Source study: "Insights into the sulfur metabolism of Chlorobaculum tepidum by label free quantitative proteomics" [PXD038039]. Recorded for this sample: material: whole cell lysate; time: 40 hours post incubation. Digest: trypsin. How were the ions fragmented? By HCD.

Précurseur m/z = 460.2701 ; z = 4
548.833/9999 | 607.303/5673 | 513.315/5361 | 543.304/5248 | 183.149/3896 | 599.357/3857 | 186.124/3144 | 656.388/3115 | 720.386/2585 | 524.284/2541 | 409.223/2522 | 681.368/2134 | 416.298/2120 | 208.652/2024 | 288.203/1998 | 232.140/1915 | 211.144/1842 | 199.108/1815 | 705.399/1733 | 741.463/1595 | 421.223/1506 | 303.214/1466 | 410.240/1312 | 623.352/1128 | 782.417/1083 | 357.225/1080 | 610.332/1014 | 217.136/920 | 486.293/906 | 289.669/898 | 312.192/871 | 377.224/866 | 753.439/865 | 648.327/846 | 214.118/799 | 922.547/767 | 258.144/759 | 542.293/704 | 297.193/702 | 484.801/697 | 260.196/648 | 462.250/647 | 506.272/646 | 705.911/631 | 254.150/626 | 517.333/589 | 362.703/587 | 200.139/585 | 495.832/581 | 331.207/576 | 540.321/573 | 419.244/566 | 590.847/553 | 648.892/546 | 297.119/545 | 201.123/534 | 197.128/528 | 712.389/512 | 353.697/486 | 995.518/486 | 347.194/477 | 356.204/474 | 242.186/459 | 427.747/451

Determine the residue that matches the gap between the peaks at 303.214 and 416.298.
Observed difference: 113.084. Matching residue: leucine or isoleucine (L/I). Residue mass: 113.084.

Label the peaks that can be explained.
y2 303.214; y3 416.298; y3²⁺ 208.652; y6 741.463; y8²⁺ 484.801; y9²⁺ 513.315; y10²⁺ 548.833; y11²⁺ 599.357; y12²⁺ 648.892; y13²⁺ 705.911; b5 542.293; y3-NH3²⁺ 200.139; y10-NH3²⁺ 540.321; y11-NH3²⁺ 590.847; b4-H2O 410.240; b5-H2O 524.284; b6-H2O 623.352; b7-H2O²⁺ 362.703; b10-H2O²⁺ 462.250; AGAR internal 356.204

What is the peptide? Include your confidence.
{"EGLKNVTAGARPIDLKR": "99%"}

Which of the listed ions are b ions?
b5.